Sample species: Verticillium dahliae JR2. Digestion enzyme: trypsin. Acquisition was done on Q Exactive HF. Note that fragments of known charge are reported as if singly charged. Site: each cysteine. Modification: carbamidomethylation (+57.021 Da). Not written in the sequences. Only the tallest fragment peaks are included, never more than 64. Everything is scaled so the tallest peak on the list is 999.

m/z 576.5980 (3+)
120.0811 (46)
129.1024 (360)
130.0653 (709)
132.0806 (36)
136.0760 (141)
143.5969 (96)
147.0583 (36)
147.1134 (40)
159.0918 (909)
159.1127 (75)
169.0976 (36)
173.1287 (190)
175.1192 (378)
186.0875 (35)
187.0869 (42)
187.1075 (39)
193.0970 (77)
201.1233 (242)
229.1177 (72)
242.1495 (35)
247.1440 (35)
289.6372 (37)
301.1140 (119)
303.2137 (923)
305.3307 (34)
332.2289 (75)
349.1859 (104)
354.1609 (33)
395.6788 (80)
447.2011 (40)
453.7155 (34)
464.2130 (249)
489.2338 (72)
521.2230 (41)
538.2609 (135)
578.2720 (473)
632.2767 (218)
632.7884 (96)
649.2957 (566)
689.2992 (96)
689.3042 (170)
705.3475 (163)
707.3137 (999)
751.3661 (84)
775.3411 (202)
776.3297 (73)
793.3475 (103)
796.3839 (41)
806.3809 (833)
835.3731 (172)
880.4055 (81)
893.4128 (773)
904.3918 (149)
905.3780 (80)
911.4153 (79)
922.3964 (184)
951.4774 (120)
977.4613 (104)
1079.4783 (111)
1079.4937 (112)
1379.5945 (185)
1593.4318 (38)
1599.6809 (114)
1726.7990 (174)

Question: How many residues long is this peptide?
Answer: The peptide is 14 residues long.

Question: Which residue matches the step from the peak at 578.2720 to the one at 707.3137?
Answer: That is a gap of 129.0417, so it matches glutamate (E) (residue mass 129.0426).

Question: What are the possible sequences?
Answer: KGYN[+0.9840]GQWSVECDKR
Match confidence: high
Other contenders: nothing close

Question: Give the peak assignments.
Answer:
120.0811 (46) [none]
129.1024 (360) [none]
130.0653 (709) [none]
132.0806 (36) [none]
136.0760 (141) [immonium Y]
143.5969 (96) [y2-NH3 2+]
147.0583 (36) [none]
147.1134 (40) [none]
159.0918 (909) [immonium W]
159.1127 (75) [int. SV-CO]
169.0976 (36) [b2-NH3]
173.1287 (190) [none]
175.1192 (378) [y1]
186.0875 (35) [int. GQ]
187.0869 (42) [none]
187.1075 (39) [int. SV]
193.0970 (77) [none]
201.1233 (242) [int. VE-CO]
229.1177 (72) [int. VE]
242.1495 (35) [none]
247.1440 (35) [none]
289.6372 (37) [y4 2+]
301.1140 (119) [int. N[+0.9840]GQ]
303.2137 (923) [y2]
305.3307 (34) [none]
332.2289 (75) [none]
349.1859 (104) [b3]
354.1609 (33) [y5 2+]
395.6788 (80) [none]
447.2011 (40) [none]
453.7155 (34) [none]
464.2130 (249) [b4]
489.2338 (72) [none]
521.2230 (41) [none]
538.2609 (135) [none]
578.2720 (473) [y4]
632.2767 (218) [none]
632.7884 (96) [y10 2+]
649.2957 (566) [b6]
689.2992 (96) [none]
689.3042 (170) [y5-H2O]
705.3475 (163) [none]
707.3137 (999) [y5]
751.3661 (84) [none]
775.3411 (202) [none]
776.3297 (73) [none]
793.3475 (103) [none]
796.3839 (41) [none]
806.3809 (833) [y6]
835.3731 (172) [b7]
880.4055 (81) [none]
893.4128 (773) [y7]
904.3918 (149) [b8-H2O]
905.3780 (80) [b8-NH3]
911.4153 (79) [none]
922.3964 (184) [b8]
951.4774 (120) [none]
977.4613 (104) [none]
1079.4783 (111) [none]
1079.4937 (112) [y8]
1379.5945 (185) [y11]
1593.4318 (38) [none]
1599.6809 (114) [y13]
1726.7990 (174) [none]

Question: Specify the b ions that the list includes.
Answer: b3, b4, b6, b7 and b8.

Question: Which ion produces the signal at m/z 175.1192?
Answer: What appears at m/z 175.1192 is y1, namely the last residue (R), charge 1+.